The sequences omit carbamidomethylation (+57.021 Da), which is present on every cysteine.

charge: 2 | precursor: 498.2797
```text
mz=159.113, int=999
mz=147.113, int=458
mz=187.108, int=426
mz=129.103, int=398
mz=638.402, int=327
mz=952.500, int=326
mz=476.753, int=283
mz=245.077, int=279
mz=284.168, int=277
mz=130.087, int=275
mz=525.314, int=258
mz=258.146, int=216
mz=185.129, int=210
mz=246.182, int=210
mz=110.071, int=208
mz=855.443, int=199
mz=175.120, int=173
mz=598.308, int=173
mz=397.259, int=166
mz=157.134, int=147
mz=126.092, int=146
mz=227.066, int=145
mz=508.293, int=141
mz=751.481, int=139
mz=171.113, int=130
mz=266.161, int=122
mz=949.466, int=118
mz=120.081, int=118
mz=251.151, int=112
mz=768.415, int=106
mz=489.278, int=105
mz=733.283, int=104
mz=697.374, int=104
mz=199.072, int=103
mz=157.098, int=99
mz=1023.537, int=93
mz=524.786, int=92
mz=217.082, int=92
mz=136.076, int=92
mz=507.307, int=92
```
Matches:
1. EDLLQLHK	high
Modifications: none
Precursor mass error: +0.1 ppm
Matched intensity: 42%
Cleavages seen: 6 of 7
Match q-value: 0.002
Precursor neutral mass: 994.545 Da
Order taken from the database: E1-D2
Explained peaks:
  110.071 H immonium
  129.103 y(1)-18
  130.087 y(1)-17
  147.113 y(1)
  217.082 a(2)
  227.066 b(2)-18
  245.077 b(2)
  266.161 y(2)-18
  284.168 y(2)
  397.259 y(3)
  489.278 precursor-18^2
  507.307 y(4)-18
  508.293 y(4)-17
  525.314 y(4)
  638.402 y(5)
  751.481 y(6)

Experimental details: Sampled organism(s): Bombyx mori. Sample details: material: whole animal; time: pupa, day 3 post-pupation; stage: pupa. Proteolysis was carried out with trypsin. Instrument and fragmentation method: Orbitrap Exploris 480, HCD.